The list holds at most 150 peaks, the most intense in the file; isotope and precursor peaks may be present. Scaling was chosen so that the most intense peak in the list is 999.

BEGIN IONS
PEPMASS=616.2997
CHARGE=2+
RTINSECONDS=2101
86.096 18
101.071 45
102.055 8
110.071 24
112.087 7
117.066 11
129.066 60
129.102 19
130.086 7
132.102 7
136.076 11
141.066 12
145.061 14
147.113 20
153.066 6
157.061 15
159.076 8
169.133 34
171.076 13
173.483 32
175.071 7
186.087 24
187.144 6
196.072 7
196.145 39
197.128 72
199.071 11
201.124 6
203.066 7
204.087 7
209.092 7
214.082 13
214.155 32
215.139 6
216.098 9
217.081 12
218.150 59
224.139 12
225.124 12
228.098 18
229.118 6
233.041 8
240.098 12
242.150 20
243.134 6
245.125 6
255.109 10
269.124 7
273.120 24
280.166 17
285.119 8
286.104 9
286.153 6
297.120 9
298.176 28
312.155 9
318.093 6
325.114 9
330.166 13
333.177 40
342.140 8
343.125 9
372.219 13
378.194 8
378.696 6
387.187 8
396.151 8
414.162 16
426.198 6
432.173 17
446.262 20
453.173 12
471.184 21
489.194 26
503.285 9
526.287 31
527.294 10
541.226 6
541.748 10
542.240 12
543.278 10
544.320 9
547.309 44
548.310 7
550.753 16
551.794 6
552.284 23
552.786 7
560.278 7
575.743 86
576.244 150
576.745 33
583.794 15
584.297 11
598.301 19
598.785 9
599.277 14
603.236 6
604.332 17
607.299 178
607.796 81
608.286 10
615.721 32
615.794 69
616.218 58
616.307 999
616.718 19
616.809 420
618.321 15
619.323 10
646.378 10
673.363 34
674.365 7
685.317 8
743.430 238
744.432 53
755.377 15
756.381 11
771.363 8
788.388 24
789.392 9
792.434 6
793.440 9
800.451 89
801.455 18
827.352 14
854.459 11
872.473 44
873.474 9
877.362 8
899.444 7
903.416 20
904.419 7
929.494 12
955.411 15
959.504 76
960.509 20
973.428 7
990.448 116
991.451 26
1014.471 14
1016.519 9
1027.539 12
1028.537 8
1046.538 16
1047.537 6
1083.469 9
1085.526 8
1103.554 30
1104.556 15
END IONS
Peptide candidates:
  QLSDDERQQL, firm
Chemical formula: C49H82N16O21
Intensity explained: 17%
Cleavages seen: 6 of 9
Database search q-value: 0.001
Organism: Homo sapiens
Observed mass: 1230.585 Da
Order not shown by the fragments: Q1-L2, R7-Q9
Peak labels:
mz,ion
86.096,imm(L/I)
101.071,a1
102.055,imm(E)
112.087,imm(R-17)
132.102,y1
214.155,a2
224.139,b2-18
225.124,b2-17
242.150,b2
243.134,y2-17
312.155,b3-17
318.093,internal SDD
426.198,b4-18
541.226,b5-18
541.748,b9-18^2
542.240,b9-17^2
544.320,y4
550.753,b9^2
607.299,precursor-18^2
607.796,precursor-18^2+i
673.363,y5
674.365,y5+i
771.363,y6-17
788.388,y6
789.392,y6+i
827.352,b7-17
903.416,y7
904.419,y7+i
955.411,b8-17
973.428,y8-17
990.448,y8
991.451,y8+i
1083.469,b9-17
1085.526,y9-18

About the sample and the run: Sample origin: Homo sapiens. Recorded for this sample: run type: fraction series; strain: SK-N-MC expressing HLA-A*02:01; material: cells; health: Ewing sarcoma; treatment: interferon gamma; dose: 100 IU/mL; time: 24 h; extract: HLA class I peptides (bb7.2 immunoprecipitation); fraction: 1. No digest: the peptides were measured without adding a protease. Instrument = Orbitrap Fusion; fragmentation = HCD.